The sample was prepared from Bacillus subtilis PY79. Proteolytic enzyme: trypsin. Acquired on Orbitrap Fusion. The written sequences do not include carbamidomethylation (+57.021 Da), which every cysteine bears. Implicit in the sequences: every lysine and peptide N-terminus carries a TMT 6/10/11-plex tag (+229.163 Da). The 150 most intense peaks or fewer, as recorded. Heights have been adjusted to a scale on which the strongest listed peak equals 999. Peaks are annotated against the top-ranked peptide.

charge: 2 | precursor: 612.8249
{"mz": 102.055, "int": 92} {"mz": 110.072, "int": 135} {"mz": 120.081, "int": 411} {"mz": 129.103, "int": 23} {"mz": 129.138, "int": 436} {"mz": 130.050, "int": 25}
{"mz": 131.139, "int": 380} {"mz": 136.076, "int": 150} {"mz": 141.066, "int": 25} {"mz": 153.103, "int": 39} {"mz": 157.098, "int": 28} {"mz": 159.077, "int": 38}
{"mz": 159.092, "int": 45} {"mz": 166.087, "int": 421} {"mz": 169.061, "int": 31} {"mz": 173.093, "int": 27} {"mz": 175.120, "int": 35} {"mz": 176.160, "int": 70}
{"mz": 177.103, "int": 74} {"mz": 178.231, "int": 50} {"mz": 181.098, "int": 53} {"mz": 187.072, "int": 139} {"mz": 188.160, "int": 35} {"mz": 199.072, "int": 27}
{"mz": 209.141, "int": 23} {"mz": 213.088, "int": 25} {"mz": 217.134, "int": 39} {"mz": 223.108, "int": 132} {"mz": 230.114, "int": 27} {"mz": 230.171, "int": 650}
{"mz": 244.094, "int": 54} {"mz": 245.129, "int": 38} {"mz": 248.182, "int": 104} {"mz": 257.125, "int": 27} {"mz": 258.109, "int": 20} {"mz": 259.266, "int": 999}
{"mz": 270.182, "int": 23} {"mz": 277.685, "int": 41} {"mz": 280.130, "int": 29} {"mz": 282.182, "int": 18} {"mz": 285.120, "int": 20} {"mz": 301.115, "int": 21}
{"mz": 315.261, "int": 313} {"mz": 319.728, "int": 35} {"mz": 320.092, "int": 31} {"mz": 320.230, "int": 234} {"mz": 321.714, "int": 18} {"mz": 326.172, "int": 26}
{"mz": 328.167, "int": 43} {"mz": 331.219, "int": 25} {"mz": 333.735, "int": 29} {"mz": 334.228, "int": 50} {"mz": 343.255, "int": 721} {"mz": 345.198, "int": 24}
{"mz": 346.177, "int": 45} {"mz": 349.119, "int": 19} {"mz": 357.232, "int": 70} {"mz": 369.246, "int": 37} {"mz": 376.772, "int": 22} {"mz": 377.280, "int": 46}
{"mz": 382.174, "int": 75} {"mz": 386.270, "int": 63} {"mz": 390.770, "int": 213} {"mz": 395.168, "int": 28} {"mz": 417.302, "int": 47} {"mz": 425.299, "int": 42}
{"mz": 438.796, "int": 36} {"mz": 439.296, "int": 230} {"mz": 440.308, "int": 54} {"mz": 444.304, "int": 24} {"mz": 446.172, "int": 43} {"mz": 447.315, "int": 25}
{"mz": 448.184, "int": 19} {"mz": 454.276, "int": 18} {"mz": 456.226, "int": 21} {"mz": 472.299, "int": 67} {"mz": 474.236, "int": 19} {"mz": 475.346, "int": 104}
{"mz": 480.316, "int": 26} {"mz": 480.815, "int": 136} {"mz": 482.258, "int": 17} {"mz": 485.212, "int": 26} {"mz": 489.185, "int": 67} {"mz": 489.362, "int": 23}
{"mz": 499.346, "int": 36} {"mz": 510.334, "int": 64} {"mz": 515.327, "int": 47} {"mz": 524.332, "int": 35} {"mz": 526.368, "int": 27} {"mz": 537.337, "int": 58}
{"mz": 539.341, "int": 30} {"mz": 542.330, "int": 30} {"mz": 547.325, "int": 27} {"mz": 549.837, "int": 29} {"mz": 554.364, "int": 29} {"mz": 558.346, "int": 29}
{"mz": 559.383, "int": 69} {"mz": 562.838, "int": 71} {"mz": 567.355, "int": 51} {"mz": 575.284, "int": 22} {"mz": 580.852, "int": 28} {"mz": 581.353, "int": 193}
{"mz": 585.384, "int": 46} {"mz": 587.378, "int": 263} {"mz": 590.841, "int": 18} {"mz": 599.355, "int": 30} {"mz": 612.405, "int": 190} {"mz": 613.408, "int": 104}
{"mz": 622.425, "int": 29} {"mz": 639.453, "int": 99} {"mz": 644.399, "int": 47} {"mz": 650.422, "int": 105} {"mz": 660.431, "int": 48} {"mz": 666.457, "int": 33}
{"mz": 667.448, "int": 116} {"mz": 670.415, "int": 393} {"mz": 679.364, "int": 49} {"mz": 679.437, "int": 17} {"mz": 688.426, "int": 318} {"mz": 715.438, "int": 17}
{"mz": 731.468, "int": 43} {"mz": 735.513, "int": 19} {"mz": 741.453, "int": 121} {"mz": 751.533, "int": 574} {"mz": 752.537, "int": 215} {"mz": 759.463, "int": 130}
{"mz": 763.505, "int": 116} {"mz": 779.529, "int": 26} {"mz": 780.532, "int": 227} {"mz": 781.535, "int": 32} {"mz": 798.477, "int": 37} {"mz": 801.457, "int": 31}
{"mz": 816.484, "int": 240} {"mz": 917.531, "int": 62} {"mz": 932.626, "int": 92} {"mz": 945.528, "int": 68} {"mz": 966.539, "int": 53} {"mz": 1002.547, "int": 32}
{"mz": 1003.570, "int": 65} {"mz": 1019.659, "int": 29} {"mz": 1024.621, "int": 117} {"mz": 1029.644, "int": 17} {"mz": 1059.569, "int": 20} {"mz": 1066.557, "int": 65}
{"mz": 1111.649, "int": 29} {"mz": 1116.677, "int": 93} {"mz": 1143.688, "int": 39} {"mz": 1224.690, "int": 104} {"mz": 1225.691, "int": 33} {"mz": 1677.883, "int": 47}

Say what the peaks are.
  166.087 y1
  223.108 y2
  280.130 y3
  343.255 b1
  440.308 b2
  587.378 b3
  688.426 b4
  759.463 b5
  816.484 b6
  945.528 b7
  1002.547 b8
  1059.569 b9
  448.184 y5-18
  670.415 b4-18
  741.453 b5-18
  798.477 b6-18
  315.261 a1
  559.383 a3
  660.431 a4
  731.468 a5
  917.531 a7
  230.114 int TAG
  244.094 int GEG
  258.109 int AGE
  301.115 int GEGG
  328.167 int PFT-18
  346.177 int PFT
  474.236 int PFTAG
  102.055 immonium E
  120.081 immonium F
  230.171 cleaved tag
  129.138 reporter
  131.139 reporter

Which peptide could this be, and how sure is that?
IPFTAGEGGF
Posterior probability: 0.99

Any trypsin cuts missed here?
No missed sites.

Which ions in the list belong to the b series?
b1, b2, b3, b4, b5, b6, b7, b8 and b9.